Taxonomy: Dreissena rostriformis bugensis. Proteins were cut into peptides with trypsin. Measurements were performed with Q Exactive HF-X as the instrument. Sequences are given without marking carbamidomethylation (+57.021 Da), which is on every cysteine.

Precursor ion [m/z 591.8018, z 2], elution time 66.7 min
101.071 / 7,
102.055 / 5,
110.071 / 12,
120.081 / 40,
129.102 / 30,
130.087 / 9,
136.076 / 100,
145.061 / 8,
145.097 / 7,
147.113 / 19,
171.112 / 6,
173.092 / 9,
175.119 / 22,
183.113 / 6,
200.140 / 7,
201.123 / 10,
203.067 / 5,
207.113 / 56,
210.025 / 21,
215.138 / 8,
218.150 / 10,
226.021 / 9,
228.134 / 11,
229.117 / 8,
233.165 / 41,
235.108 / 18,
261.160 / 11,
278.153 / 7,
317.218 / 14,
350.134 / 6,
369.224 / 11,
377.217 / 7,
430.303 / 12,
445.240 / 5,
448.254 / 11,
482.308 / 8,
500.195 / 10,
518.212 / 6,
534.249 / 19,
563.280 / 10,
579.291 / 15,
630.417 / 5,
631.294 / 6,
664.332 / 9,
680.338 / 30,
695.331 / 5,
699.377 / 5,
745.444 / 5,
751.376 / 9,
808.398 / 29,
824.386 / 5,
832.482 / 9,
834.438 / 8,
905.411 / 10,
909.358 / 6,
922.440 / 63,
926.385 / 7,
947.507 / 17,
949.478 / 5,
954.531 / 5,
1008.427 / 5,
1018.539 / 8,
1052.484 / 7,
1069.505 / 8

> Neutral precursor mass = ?
1181.589 Da, calculated as (m/z − 1.00728) × 2.

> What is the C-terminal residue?
Arginine [R].

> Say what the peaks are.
{"y(1) +R": 175.119, "y(3) +TT": 377.217, "y(4) +A": 448.254, "y(5) +M": 579.291, "y(6) +T": 680.338, "y(7) +A": 751.376, "y(8) +G": 808.398, "y(9) +N": 922.440, "y(10) +F": 1069.505, "b(2) +LF": 261.160, "y(9)-NH3": 905.411, "y(10)-NH3": 1052.484, "a(2)": 233.165, "imm. F": 120.081}

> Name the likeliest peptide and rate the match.
LFNGATMATTR
Estimated probability: 99%

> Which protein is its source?
Mitochondrial dicarboxylate carrier (DPMN_027166, A0A9D4RD79, Dreissena polymorpha), residues 162 to 172; number of other genes with the same peptide: 1.

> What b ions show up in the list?
b2.

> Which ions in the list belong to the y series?
y1, y3, y4, y5, y6, y7, y8, y9 and y10.

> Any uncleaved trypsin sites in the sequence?
Zero missed sites.